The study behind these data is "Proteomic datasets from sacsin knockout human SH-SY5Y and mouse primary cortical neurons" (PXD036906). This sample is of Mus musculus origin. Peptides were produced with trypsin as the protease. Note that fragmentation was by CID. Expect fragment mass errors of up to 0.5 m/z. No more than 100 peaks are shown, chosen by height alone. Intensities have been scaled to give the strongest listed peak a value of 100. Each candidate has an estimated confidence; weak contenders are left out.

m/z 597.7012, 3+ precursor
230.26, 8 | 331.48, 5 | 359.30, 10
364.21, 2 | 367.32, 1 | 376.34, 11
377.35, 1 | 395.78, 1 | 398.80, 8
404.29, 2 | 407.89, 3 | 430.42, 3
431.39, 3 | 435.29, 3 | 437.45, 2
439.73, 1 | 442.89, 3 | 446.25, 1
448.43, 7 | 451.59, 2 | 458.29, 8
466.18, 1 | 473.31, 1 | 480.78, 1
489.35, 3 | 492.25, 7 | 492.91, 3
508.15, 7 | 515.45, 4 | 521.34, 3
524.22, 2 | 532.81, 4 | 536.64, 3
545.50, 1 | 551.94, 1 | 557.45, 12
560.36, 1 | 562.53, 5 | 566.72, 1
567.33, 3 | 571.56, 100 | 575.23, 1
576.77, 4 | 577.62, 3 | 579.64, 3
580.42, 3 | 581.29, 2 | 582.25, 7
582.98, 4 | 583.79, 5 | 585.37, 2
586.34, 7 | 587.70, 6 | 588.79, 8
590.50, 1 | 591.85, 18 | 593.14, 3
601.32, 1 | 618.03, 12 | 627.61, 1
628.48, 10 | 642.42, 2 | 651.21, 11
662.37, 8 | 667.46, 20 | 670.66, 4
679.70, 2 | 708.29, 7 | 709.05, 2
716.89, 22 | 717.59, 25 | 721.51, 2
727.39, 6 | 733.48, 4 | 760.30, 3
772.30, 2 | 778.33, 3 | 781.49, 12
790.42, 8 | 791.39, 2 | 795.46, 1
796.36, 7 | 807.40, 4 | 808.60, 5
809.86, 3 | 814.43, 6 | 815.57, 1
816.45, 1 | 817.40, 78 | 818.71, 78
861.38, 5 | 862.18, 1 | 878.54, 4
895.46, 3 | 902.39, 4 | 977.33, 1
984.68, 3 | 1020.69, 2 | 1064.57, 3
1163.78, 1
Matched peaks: y12++ 716.89, y11++ 667.46, prec-H2O+++ 591.85, b3+ 557.45, y10++ 618.03, y1+ 376.34, b4+ 628.48, b1+ 359.30, b2+ 458.29, y2-NH3+ 515.45, y6+ 878.54, y4-NH3+ 733.48, b8+ 984.68, b8++ 492.91, b6++ 407.89, y7++ 489.35, b9++ 521.34, a2+ 430.42, y1+ isotope 377.35, y9+ 1163.78
ID: [+229.1629]-EVVAVSVAGAFRK[+229.1629]
How sure: 99%
Mods: a TMT 6/10/11-plex tag on the N-terminus and a TMT 6/10/11-plex tag on K13 | Chemical formula: C76[13C]8H141N19[15N]2O21 | Monoisotopic mass: 1790.0820 Da | Error: -0.1 ppm | Intensity explained: 22% | Backbone bonds with an ion: 9 of 12 | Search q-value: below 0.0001 | Species: Mus musculus | Neutral mass: 1790.082 Da | Order not fixed by the main ion series: V5-S6, A10-R12